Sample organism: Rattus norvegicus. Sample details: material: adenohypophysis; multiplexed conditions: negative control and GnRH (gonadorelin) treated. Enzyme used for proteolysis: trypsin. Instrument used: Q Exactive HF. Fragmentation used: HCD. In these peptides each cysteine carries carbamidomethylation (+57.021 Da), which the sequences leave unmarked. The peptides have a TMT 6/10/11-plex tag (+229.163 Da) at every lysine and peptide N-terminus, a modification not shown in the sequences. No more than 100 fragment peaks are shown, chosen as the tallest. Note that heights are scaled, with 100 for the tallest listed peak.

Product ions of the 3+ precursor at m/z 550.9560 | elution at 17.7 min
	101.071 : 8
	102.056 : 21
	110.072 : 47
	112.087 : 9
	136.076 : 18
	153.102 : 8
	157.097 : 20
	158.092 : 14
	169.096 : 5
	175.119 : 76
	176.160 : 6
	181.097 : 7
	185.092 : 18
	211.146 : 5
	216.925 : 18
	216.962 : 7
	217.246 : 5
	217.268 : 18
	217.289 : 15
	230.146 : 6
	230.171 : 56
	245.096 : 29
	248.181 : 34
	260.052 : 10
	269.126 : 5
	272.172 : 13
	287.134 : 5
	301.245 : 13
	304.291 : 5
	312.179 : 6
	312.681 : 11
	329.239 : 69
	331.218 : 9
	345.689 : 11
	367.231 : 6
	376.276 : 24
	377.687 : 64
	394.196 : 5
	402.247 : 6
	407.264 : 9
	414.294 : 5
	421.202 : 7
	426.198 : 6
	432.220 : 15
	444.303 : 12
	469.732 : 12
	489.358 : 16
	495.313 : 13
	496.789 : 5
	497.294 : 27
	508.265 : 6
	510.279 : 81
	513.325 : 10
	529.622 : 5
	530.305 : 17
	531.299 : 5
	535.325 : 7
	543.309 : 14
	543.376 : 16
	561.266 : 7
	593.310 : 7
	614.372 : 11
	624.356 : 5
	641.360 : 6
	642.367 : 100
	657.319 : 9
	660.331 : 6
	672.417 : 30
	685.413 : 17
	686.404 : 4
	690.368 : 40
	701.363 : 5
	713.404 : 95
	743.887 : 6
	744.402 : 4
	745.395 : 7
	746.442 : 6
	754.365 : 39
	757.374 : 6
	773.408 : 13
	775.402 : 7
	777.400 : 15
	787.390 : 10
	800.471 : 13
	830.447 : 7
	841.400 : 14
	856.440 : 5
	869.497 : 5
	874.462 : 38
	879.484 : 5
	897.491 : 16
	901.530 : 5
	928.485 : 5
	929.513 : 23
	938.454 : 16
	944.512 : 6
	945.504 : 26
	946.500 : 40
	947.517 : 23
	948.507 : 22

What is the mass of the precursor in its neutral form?
Computed: 1649.846 Da. Method: (m/z − 1.00728) × 3.

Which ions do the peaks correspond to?
175.119: y1 +R, 312.179: y2 +H, 510.279: y4 +PT, 657.319: y5 +M[Oxidation], 754.365: y6 +P, 377.687: y6(2+), 841.400: y7 +S, 421.202: y7(2+), 938.454: y8 +P, 469.732: y8(2+), 329.239: b1 +V, 513.325: b3 +PS, 642.367: b4 +E, 713.404: b5 +A, 897.491: b7 +PS, 158.092: y1-17, 690.368: y6-64, 345.689: y6-64(2+), 777.400: y7-64, 495.313: b3-18, 624.356: b4-18, 879.484: b7-18, 301.245: a1, 614.372: a4, 685.413: a5, 869.497: a7, 529.622: parent-64(3+), 157.097: int(PS-28), 169.096: int(AP), 185.092: int(PS), 245.096: int(PM[Oxidation]), 102.056: imm(E), 110.072: imm(H), 112.087: imm(R-17), 230.171: intact tag

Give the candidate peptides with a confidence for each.
- VPSEAPSPM[Oxidation]PTHR: very strong, 99%

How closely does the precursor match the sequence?
m/z (calc) = 550.9539; error = +3.8 ppm.